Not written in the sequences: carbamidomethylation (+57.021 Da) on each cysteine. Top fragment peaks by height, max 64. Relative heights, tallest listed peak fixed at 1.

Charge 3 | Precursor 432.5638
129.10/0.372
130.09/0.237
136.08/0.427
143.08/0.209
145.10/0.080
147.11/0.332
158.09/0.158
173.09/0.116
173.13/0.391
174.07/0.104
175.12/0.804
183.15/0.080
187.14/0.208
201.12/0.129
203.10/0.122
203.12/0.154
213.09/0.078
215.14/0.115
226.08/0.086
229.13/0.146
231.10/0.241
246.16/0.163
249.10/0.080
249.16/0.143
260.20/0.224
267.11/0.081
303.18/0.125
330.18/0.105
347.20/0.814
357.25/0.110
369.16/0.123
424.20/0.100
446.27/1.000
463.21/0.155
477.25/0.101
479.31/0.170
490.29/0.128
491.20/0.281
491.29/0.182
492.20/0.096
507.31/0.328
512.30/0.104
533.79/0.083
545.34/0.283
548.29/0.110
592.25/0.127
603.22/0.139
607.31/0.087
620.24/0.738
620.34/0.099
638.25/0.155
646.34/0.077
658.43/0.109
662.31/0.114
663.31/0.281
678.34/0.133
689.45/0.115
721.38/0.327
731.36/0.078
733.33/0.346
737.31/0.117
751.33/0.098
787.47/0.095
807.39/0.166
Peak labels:
145.10 → internal TA-CO
158.09 → y1-NH3
173.09 → internal TA
173.13 → internal VT-CO
175.12 → y1
201.12 → internal VT
226.08 → b2-H2O
229.13 → y2-NH3
246.16 → y2
249.10 → internal HE-H2O
267.11 → internal HE
330.18 → y3-NH3
347.20 → y3
446.27 → y4
491.20 → b4-H2O
545.34 → y5
620.24 → b5-H2O
638.25 → b5
658.43 → y6
733.33 → b6-H2O
751.33 → b6
787.47 → y7
Hits:
#1 ENQHELVVTAR	99%
Matched intensity: 48%

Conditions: Sample source (organism): Moorella thermoacetica ATCC 39073. Recorded for this sample: strain: ATCC 39073. The protease used was trypsin. Note that the data were acquired on Orbitrap Fusion Lumos with HCD fragmentation.